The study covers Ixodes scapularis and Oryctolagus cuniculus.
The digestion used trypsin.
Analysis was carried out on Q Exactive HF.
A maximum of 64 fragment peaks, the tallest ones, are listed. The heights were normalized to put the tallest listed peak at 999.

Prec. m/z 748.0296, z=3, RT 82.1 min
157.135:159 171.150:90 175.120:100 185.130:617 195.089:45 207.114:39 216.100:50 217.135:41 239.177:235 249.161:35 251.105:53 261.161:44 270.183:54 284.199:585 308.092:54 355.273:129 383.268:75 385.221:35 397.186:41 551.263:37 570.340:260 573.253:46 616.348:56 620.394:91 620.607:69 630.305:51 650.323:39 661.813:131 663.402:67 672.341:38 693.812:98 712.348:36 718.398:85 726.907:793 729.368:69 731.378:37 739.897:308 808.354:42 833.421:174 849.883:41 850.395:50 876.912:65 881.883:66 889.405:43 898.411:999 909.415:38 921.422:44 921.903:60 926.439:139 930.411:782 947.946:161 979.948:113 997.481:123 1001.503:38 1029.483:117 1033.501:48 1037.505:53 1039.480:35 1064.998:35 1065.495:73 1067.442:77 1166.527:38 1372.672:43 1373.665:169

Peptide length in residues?
Peptide length = 19 residues.

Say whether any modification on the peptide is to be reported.
Yes, namely carbamidomethylation on C14, carbamidomethylation on C15 and oxidation on M16.

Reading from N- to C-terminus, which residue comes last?
Arginine (R)

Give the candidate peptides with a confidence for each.
1. IAVVPFNDRVPAAC[+57.0215]C[+57.0215]M[+15.9949]YSR (very strong, 99%)

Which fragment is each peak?
157.135: a2 | 175.120: y1 | 185.130: b2 | 270.183: internal AVV | 284.199: b3 | 355.273: a4 | 383.268: b4 | 630.305: internal PFNDR | 661.813: y11-CH4SO^2 | 693.812: y11^2 | 808.354: y13^2 | 849.883: y14-CH4SO^2 | 881.883: y14^2 | 898.411: y15-CH4SO^2 | 921.903: y15-NH3^2 | 930.411: y15^2 | 947.946: y16-CH4SO^2 | 979.948: y16^2 | 997.481: y17-CH4SO^2 | 1029.483: y17^2 | 1064.998: y18^2 | 1065.495: y18^2+i | 1067.442: y9-CH4SO

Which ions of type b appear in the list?
b2, b3 and b4.

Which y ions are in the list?
y1, y11, y13, y14, y15, y16, y17 and y18.

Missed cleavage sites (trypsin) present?
The peptide has 1, after R9.